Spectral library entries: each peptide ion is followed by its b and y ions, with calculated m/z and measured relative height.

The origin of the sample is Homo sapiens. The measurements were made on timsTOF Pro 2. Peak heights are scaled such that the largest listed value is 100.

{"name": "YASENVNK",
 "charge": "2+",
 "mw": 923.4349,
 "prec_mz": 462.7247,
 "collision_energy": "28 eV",
 "mz_array": [235.108, 261.156, 322.140, 360.224, 451.182, 474.267, 565.225, 603.310, 664.294, 690.342, 761.379, 778.337],
 "intensity_array": [13, 19, 4, 7, 4, 27, 4, 10, 9, 100, 69, 7],
 "ann": ["b2", "y2", "b3", "y3", "b4", "y4", "b5", "y5", "b6", "y6", "y7", "b7"]}

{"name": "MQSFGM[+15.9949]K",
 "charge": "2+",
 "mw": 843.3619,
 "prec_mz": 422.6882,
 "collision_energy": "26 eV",
 "mz_array": [260.106, 294.148, 347.138, 351.170, 498.238, 585.270, 713.329],
 "intensity_array": [23, 7, 29, 55, 18, 100, 38],
 "ann": ["b2", "y2", "b3", "y3", "y4", "y5", "y6"]}

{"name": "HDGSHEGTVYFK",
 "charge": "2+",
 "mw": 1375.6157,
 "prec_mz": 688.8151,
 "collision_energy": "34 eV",
 "mz_array": [253.093, 294.181, 457.245, 534.206, 556.313, 657.361, 663.248, 714.382, 821.317, 843.425, 920.386, 1083.449],
 "intensity_array": [39, 63, 100, 31, 30, 15, 49, 77, 31, 32, 31, 83],
 "ann": ["b2", "y2", "y3", "b5", "y4", "y5", "b6", "y6", "b8", "y7", "b9", "b10"]}